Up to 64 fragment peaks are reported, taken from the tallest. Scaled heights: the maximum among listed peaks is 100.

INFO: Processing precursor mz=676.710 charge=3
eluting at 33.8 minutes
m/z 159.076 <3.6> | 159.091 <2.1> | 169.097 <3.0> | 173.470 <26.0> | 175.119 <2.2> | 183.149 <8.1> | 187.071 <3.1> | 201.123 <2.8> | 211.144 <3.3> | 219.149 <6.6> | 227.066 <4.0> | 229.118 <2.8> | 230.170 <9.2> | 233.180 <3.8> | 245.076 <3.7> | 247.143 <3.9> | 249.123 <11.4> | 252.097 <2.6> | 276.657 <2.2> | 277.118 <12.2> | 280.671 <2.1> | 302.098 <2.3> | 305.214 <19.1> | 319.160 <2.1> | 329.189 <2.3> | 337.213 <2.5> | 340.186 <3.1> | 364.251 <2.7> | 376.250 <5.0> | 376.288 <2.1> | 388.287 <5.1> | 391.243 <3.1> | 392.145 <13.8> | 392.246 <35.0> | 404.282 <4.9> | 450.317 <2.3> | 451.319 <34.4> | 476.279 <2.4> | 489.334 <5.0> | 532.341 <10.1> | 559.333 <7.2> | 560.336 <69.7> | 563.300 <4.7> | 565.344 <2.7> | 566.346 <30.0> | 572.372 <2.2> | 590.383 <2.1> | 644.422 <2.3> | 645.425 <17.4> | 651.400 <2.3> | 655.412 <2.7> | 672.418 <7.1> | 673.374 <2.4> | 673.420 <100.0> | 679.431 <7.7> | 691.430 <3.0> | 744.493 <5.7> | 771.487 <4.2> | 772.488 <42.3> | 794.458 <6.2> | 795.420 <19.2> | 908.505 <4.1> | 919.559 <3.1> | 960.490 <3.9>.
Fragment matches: 451.319 y1 +K(itraq8); 566.346 y2 +D; 679.431 y3 +L; 794.458 y4 +D; 392.246 b1 +(itraq8)-S; 560.336 b3 +PA; 673.420 b4 +L; 772.488 b5 +V; 919.559 b6 +F; 655.412 b4-H2O; 364.251 a1; 532.341 a3; 645.425 a4; 744.493 a5; 159.076 int DA-CO; 169.097 int PA; 187.071 int DA; 201.123 int DL-CO; 219.149 int VF-CO; 227.066 int ED-H2O; 229.118 int DL; 245.076 int ED; 247.143 int VF; 249.123 int FE-CO; 277.118 int FE; 302.098 int DAD; 392.145 int FED; 305.214 tag ion
Leading candidate: (itraq8)-SPALVFEDADLDK(itraq8)
Certainty: very strong, 99%
Alternatives: none
Modified residues: an iTRAQ 8-plex tag on the N-terminus and an iTRAQ 8-plex tag on K13; Theoretical neutral mass: 2027.1036 Da; Matched intensity: 73%; Bonds covered: 9 of 12; Stretches of unproven order: P2-A3, E7-A9

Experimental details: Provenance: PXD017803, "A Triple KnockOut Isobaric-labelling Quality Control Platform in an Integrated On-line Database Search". The sample derives from Saccharomyces cerevisiae. Peptides were produced with trypsin as the protease. Dissociation method: HCD.